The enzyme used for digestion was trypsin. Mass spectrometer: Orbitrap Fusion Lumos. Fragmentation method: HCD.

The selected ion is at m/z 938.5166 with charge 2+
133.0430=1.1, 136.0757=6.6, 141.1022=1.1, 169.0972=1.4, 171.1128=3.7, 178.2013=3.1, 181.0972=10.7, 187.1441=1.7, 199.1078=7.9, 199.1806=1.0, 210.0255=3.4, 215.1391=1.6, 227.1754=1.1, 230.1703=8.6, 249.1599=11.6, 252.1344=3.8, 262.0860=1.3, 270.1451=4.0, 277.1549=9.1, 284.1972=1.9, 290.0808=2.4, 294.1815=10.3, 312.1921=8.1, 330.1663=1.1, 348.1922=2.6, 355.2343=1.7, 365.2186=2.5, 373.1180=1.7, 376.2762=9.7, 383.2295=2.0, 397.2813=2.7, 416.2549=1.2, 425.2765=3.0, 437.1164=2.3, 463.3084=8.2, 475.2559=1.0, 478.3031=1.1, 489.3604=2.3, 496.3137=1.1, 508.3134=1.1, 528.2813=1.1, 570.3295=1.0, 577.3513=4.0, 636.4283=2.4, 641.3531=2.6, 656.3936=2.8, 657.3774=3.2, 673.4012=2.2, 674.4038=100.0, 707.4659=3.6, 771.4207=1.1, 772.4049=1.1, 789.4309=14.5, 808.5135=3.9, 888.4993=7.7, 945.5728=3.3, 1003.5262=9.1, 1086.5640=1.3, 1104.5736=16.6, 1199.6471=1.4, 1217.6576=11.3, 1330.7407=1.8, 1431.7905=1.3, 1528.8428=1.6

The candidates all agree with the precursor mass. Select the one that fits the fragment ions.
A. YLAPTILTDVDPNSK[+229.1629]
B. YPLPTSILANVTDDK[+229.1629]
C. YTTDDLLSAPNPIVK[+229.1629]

A, peptide YLAPTILTDVDPNSK[+229.1629]. The b and y ions that match come to 14 for A, 1 for B and 1 for C.

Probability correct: 0.99
Explained peaks:
ion	m/z
y1	376.2762
y2	463.3084
y3	577.3513
y4	674.4038
y5	789.4309
y6	888.4993
y7	1003.5262
y8	1104.5736
y9	1217.6576
y10	1330.7407
y11	1431.7905
y12	1528.8428
b2	277.1549
b3	348.1922
y4-H2O	656.3936
y4-NH3	657.3774
y5-H2O	771.4207
y5-NH3	772.4049
y8-H2O	1086.5640
y9-H2O	1199.6471
b5-H2O	528.2813
a2	249.1599
AP-CO internal	141.1022
AP internal	169.0972
PT-CO internal	171.1128
PT-H2O internal	181.0972
TI-CO internal	187.1441
PT internal	199.1078
IL-CO internal	199.1806
TI internal	215.1391
IL internal	227.1754
APT-H2O internal	252.1344
APT internal	270.1451
PTI-H2O internal	294.1815
PTI internal	312.1921
LTD internal	330.1663
LAPT internal	383.2295
PTIL internal	425.2765
PTILTD internal	641.3531
Y immonium	136.0757
tag ion	230.1703